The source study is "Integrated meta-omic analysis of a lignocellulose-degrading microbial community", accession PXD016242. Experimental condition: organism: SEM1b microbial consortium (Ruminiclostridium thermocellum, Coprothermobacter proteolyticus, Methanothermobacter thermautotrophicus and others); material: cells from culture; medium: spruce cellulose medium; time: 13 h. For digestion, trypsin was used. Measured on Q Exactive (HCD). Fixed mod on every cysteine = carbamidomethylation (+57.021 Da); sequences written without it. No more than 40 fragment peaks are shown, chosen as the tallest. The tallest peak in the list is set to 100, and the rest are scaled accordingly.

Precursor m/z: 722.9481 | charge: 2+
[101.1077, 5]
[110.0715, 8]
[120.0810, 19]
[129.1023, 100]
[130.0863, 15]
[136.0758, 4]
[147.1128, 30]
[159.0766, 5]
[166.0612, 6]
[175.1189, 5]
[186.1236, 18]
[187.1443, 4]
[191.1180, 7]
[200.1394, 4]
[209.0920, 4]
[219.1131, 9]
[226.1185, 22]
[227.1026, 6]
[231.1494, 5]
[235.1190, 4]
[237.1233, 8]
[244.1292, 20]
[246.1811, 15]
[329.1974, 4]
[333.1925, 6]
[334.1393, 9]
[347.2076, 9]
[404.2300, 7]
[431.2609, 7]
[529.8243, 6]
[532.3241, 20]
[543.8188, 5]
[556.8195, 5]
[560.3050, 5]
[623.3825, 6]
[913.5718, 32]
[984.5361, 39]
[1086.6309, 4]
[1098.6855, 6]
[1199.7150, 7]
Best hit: KAFGKPVSTVALVK
Estimated confidence: near certain, 99%
Other possibilities: none
Modified residues: none | Chemical formula: C68H117N17O17 | Calculated monoisotopic mass: 1443.8813 Da | Bonds covered: 7 of 13 | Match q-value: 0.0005 | From protein: Large ribosomal subunit protein uL16 (rpl10e, O27191) | Location: 102-115 | Species: Methanothermobacter thermautotrophicus | Neutral mass: 1443.882 Da | Order not fixed by the main ion series: K1-A2, P6-A11
Fragment annotation: {"y1-H2O": 129.1023, "y9": 913.5718, "y1": 147.1128, "b5": 532.3241, "imm(F)": 120.0810, "y1-NH3": 130.0863, "y2": 246.1811, "b3": 347.2076, "b12": 1199.7150, "b4": 404.2300, "y12²⁺": 623.3825, "y11": 1098.6855, "int FGK": 333.1925, "b11²⁺": 543.8188, "a1": 101.1077, "b3-H2O": 329.1974, "b2": 200.1394, "b11": 1086.6309}